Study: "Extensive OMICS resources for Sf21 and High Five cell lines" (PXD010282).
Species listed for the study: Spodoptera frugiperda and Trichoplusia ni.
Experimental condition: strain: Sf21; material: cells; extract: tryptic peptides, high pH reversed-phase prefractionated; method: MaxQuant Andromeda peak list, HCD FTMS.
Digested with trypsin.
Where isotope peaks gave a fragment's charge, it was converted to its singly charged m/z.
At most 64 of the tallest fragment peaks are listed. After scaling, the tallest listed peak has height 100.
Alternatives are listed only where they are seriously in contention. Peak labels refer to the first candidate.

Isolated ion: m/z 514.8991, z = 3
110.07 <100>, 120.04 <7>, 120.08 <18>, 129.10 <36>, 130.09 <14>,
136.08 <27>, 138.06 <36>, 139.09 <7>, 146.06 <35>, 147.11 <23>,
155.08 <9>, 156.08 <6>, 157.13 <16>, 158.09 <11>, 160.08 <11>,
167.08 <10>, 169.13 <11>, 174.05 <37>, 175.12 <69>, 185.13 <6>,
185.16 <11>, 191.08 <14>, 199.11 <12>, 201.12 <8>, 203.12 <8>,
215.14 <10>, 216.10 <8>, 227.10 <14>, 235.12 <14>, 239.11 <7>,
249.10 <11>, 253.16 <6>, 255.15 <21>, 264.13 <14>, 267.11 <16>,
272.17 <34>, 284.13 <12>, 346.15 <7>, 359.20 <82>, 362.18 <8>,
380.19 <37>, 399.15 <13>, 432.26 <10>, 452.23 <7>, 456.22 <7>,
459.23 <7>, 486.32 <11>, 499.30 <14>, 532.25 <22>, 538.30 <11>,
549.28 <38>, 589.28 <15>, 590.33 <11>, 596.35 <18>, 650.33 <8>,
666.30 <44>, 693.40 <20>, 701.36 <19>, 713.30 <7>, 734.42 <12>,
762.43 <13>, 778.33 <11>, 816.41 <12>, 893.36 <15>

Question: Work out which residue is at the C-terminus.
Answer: R = arginine.

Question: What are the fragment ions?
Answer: 110.07 immonium H, 158.09 y1-NH3, 175.12 y1, 215.14 a2, 255.15 y2-NH3, 272.17 y2, 359.20 y3, 362.18 b3-H2O, 380.19 b3, 399.15 int PEGD, 459.23 b4-H2O, 532.25 y4-NH3, 549.28 y4, 650.33 y5, 778.33 b7, 893.36 b8

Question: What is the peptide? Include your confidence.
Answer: IEHPEGDDTW[Trp->Kynurenin]SPR
Probability: 0.90

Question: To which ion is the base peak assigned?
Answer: Ion immonium H is the peak at m/z 110.07: the immonium ion of histidine.